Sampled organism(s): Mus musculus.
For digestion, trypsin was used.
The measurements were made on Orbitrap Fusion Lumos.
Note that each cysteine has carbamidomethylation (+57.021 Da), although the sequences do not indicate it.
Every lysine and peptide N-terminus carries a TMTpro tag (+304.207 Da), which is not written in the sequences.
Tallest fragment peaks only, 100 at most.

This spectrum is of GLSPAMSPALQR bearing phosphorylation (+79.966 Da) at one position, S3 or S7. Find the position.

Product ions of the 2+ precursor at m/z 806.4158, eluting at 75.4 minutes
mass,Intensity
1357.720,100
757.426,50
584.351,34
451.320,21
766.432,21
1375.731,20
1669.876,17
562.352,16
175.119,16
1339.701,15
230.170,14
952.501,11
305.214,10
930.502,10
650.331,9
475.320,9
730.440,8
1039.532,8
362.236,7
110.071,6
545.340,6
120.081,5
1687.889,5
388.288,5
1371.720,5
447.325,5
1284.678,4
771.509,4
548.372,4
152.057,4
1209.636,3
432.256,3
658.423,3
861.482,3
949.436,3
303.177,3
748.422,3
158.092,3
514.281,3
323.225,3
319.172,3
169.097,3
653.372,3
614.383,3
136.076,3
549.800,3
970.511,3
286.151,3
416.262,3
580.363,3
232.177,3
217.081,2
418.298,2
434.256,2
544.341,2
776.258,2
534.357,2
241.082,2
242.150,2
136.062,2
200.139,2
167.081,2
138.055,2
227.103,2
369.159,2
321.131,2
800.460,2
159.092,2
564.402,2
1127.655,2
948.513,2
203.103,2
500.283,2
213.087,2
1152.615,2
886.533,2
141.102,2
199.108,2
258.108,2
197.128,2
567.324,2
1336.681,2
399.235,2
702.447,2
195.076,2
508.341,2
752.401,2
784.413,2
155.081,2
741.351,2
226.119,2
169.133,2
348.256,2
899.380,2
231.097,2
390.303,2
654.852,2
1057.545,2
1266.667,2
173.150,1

Result: site S7, GLSPAMS[Phospho]PALQR. Compatible with b3 at 562.352, b5 at 730.440 and b6 at 861.482: S7. Not compatible: S3.

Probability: 0.99
Marked peaks: 158.092 is y1-17; 175.119 is y1; 286.151 is y2-17; 303.177 is y2; 305.214 is tag ion; 362.236 is b1; 399.235 is y3-17; 416.262 is y3; 447.325 is a2; 475.320 is b2; 534.357 is a3; 544.341 is b3-18; 562.352 is b3; 567.324 is y5-17; 584.351 is y5; 653.372 is y6-98; 702.447 is a5; 730.440 is b5; 757.426 is parent-98^2+; 784.413 is y7-98; 861.482 is b6; 930.502 is b7-98; 952.501 is y9-98; 1039.532 is y10-98; 1152.615 is y11-98